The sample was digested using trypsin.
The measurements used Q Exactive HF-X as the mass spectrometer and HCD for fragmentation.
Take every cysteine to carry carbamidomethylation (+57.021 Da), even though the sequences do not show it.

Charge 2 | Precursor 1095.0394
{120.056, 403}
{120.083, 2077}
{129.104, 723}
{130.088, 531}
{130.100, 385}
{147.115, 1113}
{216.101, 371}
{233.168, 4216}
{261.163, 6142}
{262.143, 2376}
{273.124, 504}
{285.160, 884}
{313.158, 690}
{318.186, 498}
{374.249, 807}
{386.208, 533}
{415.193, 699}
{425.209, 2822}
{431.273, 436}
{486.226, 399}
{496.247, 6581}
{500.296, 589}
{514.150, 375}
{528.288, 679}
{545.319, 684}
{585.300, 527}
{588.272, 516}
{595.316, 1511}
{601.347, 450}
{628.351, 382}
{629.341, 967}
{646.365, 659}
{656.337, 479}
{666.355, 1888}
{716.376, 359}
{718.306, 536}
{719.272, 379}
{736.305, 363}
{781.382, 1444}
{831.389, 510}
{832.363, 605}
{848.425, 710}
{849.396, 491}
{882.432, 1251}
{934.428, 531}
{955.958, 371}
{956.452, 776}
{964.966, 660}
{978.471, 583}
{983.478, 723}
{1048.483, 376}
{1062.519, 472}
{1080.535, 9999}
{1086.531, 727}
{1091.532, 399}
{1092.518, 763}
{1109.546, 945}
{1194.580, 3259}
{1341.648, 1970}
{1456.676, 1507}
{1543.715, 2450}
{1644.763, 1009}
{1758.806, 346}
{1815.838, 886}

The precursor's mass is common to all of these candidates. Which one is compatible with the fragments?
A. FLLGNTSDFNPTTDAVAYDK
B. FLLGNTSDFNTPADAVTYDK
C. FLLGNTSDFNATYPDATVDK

Option A.

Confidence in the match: near certain
Identified fragments:
y1 +K: 147.115
y2 +D: 262.143
y3 +Y: 425.209
y4 +A: 496.247
y5 +V: 595.316
y6 +A: 666.355
y7 +D: 781.382
y8 +T: 882.432
y9 +T: 983.478
y10 +P: 1080.535
y11 +N: 1194.580
y12 +F: 1341.648
y13 +D: 1456.676
y14 +S: 1543.715
y15 +T: 1644.763
y16 +N: 1758.806
y17 +G: 1815.838
y18^2 +L: 964.966
b2 +FL: 261.163
b3 +L: 374.249
b4 +G: 431.273
b5 +N: 545.319
b6 +T: 646.365
b8 +SD: 848.425
b10 +FN: 1109.546
y1-18: 129.104
y1-17: 130.088
y10-18: 1062.519
y18-18^2: 955.958
y18-17^2: 956.452
b5-17: 528.288
b6-18: 628.351
b6-17: 629.341
b7-17: 716.376
b9-17: 978.471
b10-18: 1091.532
b10-17: 1092.518
a2: 233.168
p-17^2: 1086.531
int(NT): 216.101
int(GNT): 273.124
int(LGN): 285.160
int(LGNT): 386.208
int(PTTDA): 486.226
int(PTTDAV): 585.300
imm(F): 120.083